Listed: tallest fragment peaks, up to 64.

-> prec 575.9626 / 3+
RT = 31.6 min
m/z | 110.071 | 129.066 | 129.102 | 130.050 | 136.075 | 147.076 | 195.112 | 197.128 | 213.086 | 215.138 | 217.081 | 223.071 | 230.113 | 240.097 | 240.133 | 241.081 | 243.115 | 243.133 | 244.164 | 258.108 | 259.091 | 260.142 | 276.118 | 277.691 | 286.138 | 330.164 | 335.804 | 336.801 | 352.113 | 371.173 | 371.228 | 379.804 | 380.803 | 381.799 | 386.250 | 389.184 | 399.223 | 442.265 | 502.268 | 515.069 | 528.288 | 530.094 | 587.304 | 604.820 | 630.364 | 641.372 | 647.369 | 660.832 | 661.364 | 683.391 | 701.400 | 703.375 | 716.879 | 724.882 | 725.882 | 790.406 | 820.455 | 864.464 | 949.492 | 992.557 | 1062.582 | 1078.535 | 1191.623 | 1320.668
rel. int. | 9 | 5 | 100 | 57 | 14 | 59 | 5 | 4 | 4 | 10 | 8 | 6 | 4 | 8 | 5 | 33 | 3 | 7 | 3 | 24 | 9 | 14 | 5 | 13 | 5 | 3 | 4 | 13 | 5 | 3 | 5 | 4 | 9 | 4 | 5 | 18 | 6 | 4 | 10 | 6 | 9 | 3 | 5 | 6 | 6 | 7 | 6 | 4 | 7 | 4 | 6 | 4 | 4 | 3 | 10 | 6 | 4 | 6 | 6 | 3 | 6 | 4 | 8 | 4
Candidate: MKELKAYKSELEEQ - near certain, 99%
PTMs: none | Chemical formula: C75H124N18O26S | Calculated mass: 1724.8655 Da | Explained intensity: 50% | Bonds covered: 11 of 13 | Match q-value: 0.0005 | Species: Homo sapiens | Order taken from the database: M1-K2, S9-E10
Explained peaks: y1 (147.076), y2 (276.118), b2 (260.142), b3 (389.184), b4 (502.268), b5 (630.364), b6 (701.400), b7 (864.464), b8 (992.557), b10^2 (604.820), b11^2 (661.364), b12^2 (725.882), b13^2 (790.406), y1-18 (129.066), y1-17 (130.050), y2-18 (258.108), y2-17 (259.091), y11-17 (1320.668), y11-17^2 (660.832), b2-17 (243.115), b3-18 (371.173), b6-18 (683.391), b12-18^2 (716.879), internal-EL-28 (215.138), internal-SE (217.081), internal-EL (243.133), internal-SEL (330.164), internal-KEL (371.228), internal-ELKA (442.265), Y immonium (136.075)

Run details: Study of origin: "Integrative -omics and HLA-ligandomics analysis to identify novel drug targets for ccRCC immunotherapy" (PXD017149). organism=Homo sapiens. The sample: material: tumor tissue; clinical group: clear cell renal cell carcinoma; extract: HLA class II peptides (Tü39 and L243 immunoprecipitation). These are peptides measured without any protease digest. Setup: LTQ Orbitrap, HCD.